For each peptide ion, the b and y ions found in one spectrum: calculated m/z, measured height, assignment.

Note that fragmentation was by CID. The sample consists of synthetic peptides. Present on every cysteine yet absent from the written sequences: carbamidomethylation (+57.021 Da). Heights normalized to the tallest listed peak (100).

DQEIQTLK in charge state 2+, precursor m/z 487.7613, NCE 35
(147.113 : 3) y1
(244.093 : 44) b2
(245.155 : 2) y4(2+)
(260.197 : 4) y2
(361.245 : 20) y3
(373.135 : 25) b3
(430.248 : 3) y7(2+)
(602.387 : 38) y5
(614.278 : 6) b5
(715.326 : 3) b6
(731.430 : 100) y6
(828.410 : 7) b7

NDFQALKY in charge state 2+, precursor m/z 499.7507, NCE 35
(182.081 : 97) y1
(230.077 : 23) b2
(310.176 : 91) y2
(311.682 : 15) y5(2+)
(377.146 : 32) b3
(385.216 : 7) y6(2+)
(409.214 : 51) b7(2+)
(423.260 : 18) y3
(442.729 : 12) y7(2+)
(494.297 : 10) y4
(505.204 : 2) b4
(576.241 : 23) b5
(622.356 : 31) y5
(689.325 : 100) b6
(769.424 : 58) y6
(817.420 : 70) b7
(884.451 : 11) y7

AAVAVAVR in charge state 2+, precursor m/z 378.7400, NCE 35
(143.081 : 17) b2
(175.119 : 13) y1
(242.150 : 42) b3
(258.169 : 2) y5(2+)
(274.187 : 21) y2
(307.703 : 92) y6(2+)
(313.187 : 44) b4
(343.221 : 17) y7(2+)
(345.224 : 52) y3
(412.255 : 41) b5
(444.293 : 72) y4
(483.293 : 23) b6
(515.330 : 100) y5
(582.361 : 10) b7
(614.398 : 56) y6
(685.436 : 2) y7